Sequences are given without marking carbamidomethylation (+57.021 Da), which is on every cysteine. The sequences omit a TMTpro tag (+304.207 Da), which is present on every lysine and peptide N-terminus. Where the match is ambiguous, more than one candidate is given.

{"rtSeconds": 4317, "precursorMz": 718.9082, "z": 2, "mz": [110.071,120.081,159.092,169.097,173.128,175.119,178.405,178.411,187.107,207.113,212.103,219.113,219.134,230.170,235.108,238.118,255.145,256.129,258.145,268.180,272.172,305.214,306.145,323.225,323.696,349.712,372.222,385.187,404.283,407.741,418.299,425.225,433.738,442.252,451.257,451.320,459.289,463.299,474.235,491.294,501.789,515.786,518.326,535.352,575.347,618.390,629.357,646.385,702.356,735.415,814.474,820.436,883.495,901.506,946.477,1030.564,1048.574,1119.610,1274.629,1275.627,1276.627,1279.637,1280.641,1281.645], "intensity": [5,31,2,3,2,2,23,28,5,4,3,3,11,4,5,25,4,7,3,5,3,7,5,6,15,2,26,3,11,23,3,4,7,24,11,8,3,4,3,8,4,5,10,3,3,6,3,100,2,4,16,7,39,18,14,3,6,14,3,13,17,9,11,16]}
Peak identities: 219.134 y2 +SL, 404.283 b1 +V, 518.326 b2 +N, 646.385 b3 +Q, 814.474 b5 +PA, 901.506 b6 +S, 1048.574 b7 +F, 1119.610 b8 +A, 629.357 b3-NH3, 883.495 b6-H2O, 1030.564 b7-H2O, 618.390 a3, 238.118 int PAS-H2O, 256.129 int PAS, 258.145 int AVS, 306.145 int ASF, 474.235 int PASFA, 120.081 immonium F, 305.214 tag ion
Rank 1: VNQPASFAVSL (confidence 99%)
Modifications: only the fixed ones
Elemental formula: C59[13C]7H106N14[15N]2O19
Monoisotopic mass: 1435.7996 Da
Share of listed intensity explained: 47%
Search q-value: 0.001
Protein match: Filamin-A (FLNA, P21333)
Peptide ends: one end was not made by the enzyme

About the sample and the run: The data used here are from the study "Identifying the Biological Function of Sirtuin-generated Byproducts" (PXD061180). Sampled organism(s): Homo sapiens. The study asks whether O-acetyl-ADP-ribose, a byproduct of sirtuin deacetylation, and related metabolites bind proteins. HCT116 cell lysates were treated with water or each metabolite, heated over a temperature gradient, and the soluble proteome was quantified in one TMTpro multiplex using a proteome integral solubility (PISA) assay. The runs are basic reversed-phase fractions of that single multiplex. Proteins were cut into peptides with trypsin. MS instrument: Orbitrap Fusion Lumos | fragmentation: HCD.